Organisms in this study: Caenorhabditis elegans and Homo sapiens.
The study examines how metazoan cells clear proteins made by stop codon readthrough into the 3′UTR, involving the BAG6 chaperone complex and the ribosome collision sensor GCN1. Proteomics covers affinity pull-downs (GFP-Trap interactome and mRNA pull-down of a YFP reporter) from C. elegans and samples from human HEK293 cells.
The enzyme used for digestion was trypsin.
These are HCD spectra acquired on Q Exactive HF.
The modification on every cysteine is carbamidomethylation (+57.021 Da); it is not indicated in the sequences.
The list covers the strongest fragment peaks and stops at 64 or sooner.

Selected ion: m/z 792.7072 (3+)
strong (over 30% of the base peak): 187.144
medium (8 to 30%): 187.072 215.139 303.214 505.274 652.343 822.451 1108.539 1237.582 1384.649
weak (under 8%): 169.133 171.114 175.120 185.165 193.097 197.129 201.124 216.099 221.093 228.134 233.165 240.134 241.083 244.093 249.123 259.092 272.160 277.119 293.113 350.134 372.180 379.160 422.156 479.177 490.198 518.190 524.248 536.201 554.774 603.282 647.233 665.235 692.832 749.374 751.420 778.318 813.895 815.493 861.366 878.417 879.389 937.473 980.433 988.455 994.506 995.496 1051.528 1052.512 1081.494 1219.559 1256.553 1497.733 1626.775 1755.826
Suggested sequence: TIGEGYEEIFEGGGDAVFSDRK (0.99)
Modifications: none
Theoretical neutral mass: 2375.0917 Da
Precursor error: +3.4 ppm
Matched intensity: 86%
Annotation: y2 (303.21), y4 (505.27), y5 (652.34), y6 (751.42), y7 (822.45), y8 (937.47), y9 (994.51), y10 (1051.53), y11 (1108.54), y11++ (554.77), y12 (1237.58), y13 (1384.65), y13++ (692.83), y14 (1497.73), y14++ (749.37), y15 (1626.78), y15++ (813.90), y16 (1755.83), y16++ (878.42), y18++ (988.46), y20++ (1081.49), b2 (215.14), b3 (272.16), b8 (879.39), y12-H2O (1219.56), b2-H2O (197.13), b6-H2O (603.28), b8-H2O (861.37), a2 (187.14), internal IG (171.11), internal GE (187.07), internal GY-CO (193.10), internal GY (221.09), internal EE-H2O (241.08), internal GEG (244.09), internal FE-CO (249.12), internal EE (259.09), internal FE (277.12), internal YE (293.11), internal EGY (350.13), internal EEI (372.18), internal YEE (422.16), internal EGYE (479.18)